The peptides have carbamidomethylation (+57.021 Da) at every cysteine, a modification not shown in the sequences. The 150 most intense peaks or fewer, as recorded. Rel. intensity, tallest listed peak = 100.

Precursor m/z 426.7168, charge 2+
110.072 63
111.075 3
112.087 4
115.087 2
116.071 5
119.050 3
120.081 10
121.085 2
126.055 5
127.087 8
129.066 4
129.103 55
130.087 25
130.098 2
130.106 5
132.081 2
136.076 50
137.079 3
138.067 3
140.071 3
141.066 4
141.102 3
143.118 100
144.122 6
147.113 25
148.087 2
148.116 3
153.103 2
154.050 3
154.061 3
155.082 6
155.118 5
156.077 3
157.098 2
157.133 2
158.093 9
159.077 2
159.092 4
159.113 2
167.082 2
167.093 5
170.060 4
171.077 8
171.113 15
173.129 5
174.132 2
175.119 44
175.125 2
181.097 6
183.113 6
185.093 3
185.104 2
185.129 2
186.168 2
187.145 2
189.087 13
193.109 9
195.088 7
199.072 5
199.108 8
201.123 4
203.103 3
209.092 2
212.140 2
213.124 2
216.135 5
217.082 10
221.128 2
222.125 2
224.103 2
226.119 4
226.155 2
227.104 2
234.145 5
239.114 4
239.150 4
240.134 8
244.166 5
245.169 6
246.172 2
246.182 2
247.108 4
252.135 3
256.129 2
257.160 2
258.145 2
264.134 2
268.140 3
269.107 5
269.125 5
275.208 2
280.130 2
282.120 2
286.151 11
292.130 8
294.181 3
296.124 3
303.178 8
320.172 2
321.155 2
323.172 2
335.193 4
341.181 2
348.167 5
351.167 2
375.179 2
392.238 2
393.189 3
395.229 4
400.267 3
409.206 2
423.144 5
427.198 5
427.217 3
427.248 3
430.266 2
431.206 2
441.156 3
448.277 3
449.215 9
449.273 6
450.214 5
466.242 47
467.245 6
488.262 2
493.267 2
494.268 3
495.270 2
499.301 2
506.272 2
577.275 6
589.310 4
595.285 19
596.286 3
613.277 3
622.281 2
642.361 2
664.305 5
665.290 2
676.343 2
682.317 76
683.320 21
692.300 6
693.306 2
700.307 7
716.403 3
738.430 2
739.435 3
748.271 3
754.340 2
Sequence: GLSEYQR, probability 99%
Elemental formula: C36H57N11O13; Calculated monoisotopic mass: 851.4137 Da; Matched intensity: 49%; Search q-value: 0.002; From protein: Nuclear protein MDM1 (Mdm1, Q9D067); Taxon: Mus musculus; Observed mass: 851.419 Da
Identified fragments: 175.119 -> y1, 303.178 -> y2, 466.242 -> y3, 595.285 -> y4, 682.317 -> y5, 171.113 -> b2, 258.145 -> b3, 158.093 -> y1-NH3, 286.151 -> y2-NH3, 449.215 -> y3-NH3, 577.275 -> y4-H2O, 664.305 -> y5-H2O, 665.290 -> y5-NH3, 153.103 -> b2-H2O, 240.134 -> b3-H2O, 143.118 -> a2, 173.129 -> LS-CO internal, 183.113 -> LS-H2O internal, 189.087 -> SE-CO internal, 199.072 -> SE-H2O internal, 201.123 -> LS internal, 217.082 -> SE internal, 264.134 -> YQ-CO internal, 292.130 -> YQ internal, 112.087 -> imm(R-NH3), 136.076 -> imm(Y), 137.079 -> imm(Y) M+1, 144.122 -> a2 M+1, 450.214 -> y3-NH3 M+1, 467.245 -> y3 M+1, 596.286 -> y4 M+1, 683.320 -> y5 M+1

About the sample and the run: Biological source: Mus musculus. Proteomic comparison of isolated lung alveolar type 2 cells from postnatal day 21 mice. Mice carry the surfactant protein C I73T knock-in mutation, with or without AT2-specific Emc3 deletion, and are compared with controls. The aim is to see how Emc3 loss changes the proteome altered by the mutation. The sample: strain: C57BL/6J; material: isolated lung alveolar type 2 cells; genotype: Sftpc I73T knock-in (I73T/CreERT). The digestion used trypsin. Measured on Q Exactive HF (HCD).